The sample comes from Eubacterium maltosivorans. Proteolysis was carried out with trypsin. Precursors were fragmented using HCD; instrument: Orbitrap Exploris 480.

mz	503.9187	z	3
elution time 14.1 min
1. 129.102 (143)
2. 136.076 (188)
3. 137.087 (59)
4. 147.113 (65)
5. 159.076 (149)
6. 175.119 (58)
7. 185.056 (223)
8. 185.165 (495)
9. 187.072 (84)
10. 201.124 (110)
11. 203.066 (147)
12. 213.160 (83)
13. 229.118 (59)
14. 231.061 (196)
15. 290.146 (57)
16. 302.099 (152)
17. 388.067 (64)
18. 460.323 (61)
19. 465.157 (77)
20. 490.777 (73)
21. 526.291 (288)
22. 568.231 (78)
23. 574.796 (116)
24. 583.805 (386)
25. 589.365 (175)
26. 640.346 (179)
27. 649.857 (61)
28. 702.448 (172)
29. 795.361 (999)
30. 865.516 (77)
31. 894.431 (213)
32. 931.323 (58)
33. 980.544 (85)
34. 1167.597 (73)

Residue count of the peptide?
Peptide length = 13 residues.

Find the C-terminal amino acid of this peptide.
Residue: lysine (K).

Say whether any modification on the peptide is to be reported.
No, there is none to report.

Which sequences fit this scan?
DDIDADYLEGKKK
Posterior probability: 99%

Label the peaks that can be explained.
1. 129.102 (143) y1-18
2. 136.076 (188) Imm-Y
3. 137.087 (59) ?
4. 147.113 (65) y1
5. 159.076 (149) internal-DA-28
6. 175.119 (58) ?
7. 185.056 (223) ?
8. 185.165 (495) ?
9. 187.072 (84) internal-DA
10. 201.124 (110) internal-DI-28
11. 203.066 (147) a2
12. 213.160 (83) ?
13. 229.118 (59) internal-DI
14. 231.061 (196) b2
15. 290.146 (57) ?
16. 302.099 (152) internal-DAD
17. 388.067 (64) ?
18. 460.323 (61) y4
19. 465.157 (77) internal-DADY
20. 490.777 (73) y8^2
21. 526.291 (288) y9^2
22. 568.231 (78) ?
23. 574.796 (116) y10-18^2
24. 583.805 (386) y10^2
25. 589.365 (175) y5
26. 640.346 (179) y11^2
27. 649.857 (61) ?
28. 702.448 (172) y6
29. 795.361 (999) ?
30. 865.516 (77) y7
31. 894.431 (213) ?
32. 931.323 (58) ?
33. 980.544 (85) y8
34. 1167.597 (73) ?

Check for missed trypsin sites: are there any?
Count: 2. Location: after K11 and K12.

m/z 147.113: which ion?
Ion y1 is the peak at m/z 147.113: the last residue (K), charge 1+.